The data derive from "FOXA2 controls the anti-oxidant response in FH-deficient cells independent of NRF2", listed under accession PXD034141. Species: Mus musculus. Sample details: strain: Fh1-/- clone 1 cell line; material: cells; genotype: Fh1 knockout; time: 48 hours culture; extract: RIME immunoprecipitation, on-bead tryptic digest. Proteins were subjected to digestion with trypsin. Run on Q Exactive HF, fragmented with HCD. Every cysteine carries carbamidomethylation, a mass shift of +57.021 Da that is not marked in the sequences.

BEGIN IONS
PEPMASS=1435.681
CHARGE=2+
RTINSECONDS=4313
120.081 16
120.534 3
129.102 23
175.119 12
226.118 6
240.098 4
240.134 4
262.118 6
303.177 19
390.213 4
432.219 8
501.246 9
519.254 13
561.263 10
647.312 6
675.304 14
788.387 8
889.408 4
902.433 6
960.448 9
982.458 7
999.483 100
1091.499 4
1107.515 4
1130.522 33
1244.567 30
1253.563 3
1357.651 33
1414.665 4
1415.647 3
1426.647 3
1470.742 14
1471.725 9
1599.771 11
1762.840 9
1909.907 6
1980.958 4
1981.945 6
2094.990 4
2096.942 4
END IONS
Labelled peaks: 175.12 = y1, 303.18 = y2, 561.26 = y4, 788.39 = y6, 902.43 = y7, 999.48 = y8, 1130.52 = y9, 1244.57 = y10, 1357.65 = y11, 1470.74 = y12, 1599.77 = y13, 1762.84 = y14, 1909.91 = y15, 1980.96 = y16, 262.12 = b2, 432.22 = b3, 675.30 = b5, 982.46 = y8-NH3, 1253.56 = b10-H2O, 647.31 = a5, 120.08 = imm F, 1981.95 = y16 isotope
ID: FNK[+42.0106]DQQSAFYEILNMPNLNEEQR
Estimated confidence: 85%
Other candidates: something unlisted - 15%
PTMs: acetylation on K3; Calculated mass: 2869.3341 Da; Protein match: Immunoglobulin G-binding protein A (spa, P38507); Residues: 100-122; Species: Staphylococcus aureus